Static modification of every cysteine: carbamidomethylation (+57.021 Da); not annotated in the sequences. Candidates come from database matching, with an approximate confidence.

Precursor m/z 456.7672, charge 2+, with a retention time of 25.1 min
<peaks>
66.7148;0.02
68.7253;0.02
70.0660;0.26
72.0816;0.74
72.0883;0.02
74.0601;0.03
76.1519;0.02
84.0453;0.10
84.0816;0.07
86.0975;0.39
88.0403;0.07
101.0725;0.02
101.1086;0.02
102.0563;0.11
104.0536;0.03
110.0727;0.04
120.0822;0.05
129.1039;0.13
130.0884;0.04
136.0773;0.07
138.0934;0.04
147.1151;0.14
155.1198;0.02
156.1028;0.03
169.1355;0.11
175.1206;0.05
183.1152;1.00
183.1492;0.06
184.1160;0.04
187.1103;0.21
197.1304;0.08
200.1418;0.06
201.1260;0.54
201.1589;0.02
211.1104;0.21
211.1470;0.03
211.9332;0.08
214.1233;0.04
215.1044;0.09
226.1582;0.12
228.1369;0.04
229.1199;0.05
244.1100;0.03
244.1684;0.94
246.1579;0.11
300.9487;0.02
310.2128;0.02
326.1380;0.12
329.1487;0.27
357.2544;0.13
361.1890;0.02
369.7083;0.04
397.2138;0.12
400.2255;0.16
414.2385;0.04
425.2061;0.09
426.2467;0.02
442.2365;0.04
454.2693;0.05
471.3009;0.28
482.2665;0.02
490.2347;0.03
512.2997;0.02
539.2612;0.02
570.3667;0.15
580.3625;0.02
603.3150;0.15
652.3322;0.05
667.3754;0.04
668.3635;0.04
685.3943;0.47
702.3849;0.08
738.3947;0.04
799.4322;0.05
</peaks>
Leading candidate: IPVIEDAR
ID confidence: 0.80
Not ruled out: IPVLEDAR (0.10)
Mass alone cannot separate the I and L versions.
Neutral mass: 911.520 Da
Ions assigned (top candidate): 70.0660 -> Imm-P | 72.0816 -> Imm-V | 84.0453 -> Imm-E-18 | 86.0975 -> Imm-L/I | 88.0403 -> Imm-D | 102.0563 -> Imm-E | 175.1206 -> y1 | 183.1492 -> a2 | 211.1470 -> b2 | 246.1579 -> y2 | 310.2128 -> b3 | 361.1890 -> y3 | 400.2255 -> y7(2+) | 490.2347 -> y4 | 603.3150 -> y5 | 667.3754 -> b6 | 702.3849 -> y6 | 738.3947 -> b7 | 799.4322 -> y7

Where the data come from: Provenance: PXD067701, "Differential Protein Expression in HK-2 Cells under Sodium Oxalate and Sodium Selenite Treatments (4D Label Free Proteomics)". The origin of the sample is Homo sapiens. The sample: strain: HK-2; material: cells; treatment: sodium oxalate. The protease here was trypsin. Instrument: Q Exactive (fragmentation by HCD).